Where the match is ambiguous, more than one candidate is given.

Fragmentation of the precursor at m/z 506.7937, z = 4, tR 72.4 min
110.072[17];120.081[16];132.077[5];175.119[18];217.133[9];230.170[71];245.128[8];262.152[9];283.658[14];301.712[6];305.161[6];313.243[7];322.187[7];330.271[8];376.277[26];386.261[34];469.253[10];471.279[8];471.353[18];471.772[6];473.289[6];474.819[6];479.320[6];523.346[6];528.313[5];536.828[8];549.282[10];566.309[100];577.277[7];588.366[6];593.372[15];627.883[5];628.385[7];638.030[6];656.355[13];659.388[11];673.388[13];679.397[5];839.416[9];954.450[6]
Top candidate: IK[TMT6plex]NQK[TMT6plex]DC[Carbamidomethyl]IPFFR
Confidence: confident, 99%
Theoretical neutral mass: 2023.1443 Da; From protein: Myeloperoxidase (Mpo, P11247); Location: 277-288
Marked peaks: 175.119 (y1), 322.187 (y2), 469.253 (y3), 566.309 (y4), 283.658 (y4++), 679.397 (y5), 839.416 (y6), 954.450 (y7), 656.355 (y8++), 471.353 (b2), 593.372 (b6++), 673.388 (b7++), 305.161 (y2-NH3), 549.282 (y4-NH3), 217.133 (PF-CO internal), 245.128 (PF internal), 473.289 (K[TMT6plex]D internal), 120.081 (immonium F), 230.170 (tag ion)

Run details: Species of origin: Mus musculus. Sample conditions: material: bone marrow myeloid progenitor cells (Lineage- Sca1- Kit+); genotypes mixed: control (Elp3 floxed) and Elp3-deficient (Elp3 floxed vav-iCre), 3 each. The proteins were cleaved with trypsin. Measurements were performed with Q Exactive as the instrument.